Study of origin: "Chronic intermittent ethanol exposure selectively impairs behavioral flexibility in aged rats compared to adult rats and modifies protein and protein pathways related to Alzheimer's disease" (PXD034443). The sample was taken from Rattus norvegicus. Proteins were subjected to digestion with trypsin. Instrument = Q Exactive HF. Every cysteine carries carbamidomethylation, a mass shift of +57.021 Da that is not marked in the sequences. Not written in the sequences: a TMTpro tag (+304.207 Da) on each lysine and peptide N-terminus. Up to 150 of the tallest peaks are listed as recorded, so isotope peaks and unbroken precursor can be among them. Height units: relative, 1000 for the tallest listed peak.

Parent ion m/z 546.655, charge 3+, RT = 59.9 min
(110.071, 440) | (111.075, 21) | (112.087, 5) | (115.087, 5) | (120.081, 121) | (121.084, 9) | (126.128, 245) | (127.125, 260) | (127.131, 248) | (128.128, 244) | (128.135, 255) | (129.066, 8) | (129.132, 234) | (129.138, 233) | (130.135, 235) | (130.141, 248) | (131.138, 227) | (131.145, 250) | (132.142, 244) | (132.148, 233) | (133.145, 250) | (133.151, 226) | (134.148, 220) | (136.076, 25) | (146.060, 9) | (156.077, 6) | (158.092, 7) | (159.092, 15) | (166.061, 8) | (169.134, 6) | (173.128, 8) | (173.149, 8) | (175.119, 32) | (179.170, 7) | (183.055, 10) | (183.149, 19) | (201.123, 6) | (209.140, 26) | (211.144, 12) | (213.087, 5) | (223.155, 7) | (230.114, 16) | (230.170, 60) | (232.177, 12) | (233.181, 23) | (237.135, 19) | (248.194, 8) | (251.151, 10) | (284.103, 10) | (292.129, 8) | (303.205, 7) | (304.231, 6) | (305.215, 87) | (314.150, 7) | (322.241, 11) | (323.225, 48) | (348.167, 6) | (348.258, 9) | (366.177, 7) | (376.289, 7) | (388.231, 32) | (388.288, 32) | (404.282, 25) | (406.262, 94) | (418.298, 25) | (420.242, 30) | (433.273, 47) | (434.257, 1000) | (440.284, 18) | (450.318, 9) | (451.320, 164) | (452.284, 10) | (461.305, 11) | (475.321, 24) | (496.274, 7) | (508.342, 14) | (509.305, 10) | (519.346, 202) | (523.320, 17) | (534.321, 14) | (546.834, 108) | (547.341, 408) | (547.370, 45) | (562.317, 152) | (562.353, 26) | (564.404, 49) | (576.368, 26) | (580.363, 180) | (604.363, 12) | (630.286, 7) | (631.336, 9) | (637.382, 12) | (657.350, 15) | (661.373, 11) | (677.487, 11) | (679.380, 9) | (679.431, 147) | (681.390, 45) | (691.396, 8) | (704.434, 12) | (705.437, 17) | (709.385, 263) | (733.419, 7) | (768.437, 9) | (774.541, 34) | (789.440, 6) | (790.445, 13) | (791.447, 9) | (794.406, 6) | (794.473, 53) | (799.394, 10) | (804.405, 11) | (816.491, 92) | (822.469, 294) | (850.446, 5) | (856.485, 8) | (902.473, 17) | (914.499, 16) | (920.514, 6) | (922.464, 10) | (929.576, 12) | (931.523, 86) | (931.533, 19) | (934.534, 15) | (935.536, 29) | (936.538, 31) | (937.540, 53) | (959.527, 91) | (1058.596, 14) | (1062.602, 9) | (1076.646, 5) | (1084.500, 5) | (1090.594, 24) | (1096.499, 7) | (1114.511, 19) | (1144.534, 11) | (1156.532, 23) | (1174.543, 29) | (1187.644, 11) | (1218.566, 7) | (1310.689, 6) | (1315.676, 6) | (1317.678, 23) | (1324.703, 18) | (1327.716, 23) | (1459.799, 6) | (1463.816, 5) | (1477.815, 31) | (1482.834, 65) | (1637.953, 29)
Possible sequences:
1. QEFLHVEK (0.99)
Modified residues: only the fixed ones; Calculated mass: 1636.9434 Da; Bond coverage: 7 of 7; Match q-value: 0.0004; Measured neutral mass: 1636.943 Da; Order not fixed by the main ion series: none
Peak assignments:
m/z 110.071: immonium H
m/z 111.075: immonium H 13C
m/z 120.081: immonium F
m/z 121.084: immonium F 13C
m/z 126.128: tag reporter
m/z 127.125: tag reporter
m/z 127.131: tag reporter
m/z 128.128: tag reporter
m/z 128.135: tag reporter
m/z 129.132: tag reporter
m/z 129.138: tag reporter
m/z 130.135: tag reporter
m/z 130.141: tag reporter
m/z 131.138: tag reporter
m/z 131.145: tag reporter
m/z 132.142: tag reporter
m/z 132.148: tag reporter
m/z 133.145: tag reporter
m/z 133.151: tag reporter
m/z 134.148: tag reporter
m/z 209.140: internal-HV-CO
m/z 223.155: internal-LH-CO
m/z 237.135: internal-HV
m/z 251.151: internal-LH
m/z 305.215: whole tag
m/z 348.167: internal-HVE-H2O
m/z 366.177: internal-HVE
m/z 433.273: b1
m/z 451.320: y1
m/z 534.321: a2
m/z 562.317: b2
m/z 562.353: y2-H2O
m/z 580.363: y2
m/z 679.431: y3
m/z 681.390: a3
m/z 709.385: b3
m/z 794.473: a4
m/z 816.491: y4
m/z 822.469: b4
m/z 929.576: y5
m/z 931.533: a5
m/z 959.527: b5
m/z 1058.596: b6
m/z 1076.646: y6
m/z 1187.644: b7
m/z 1637.953: precursor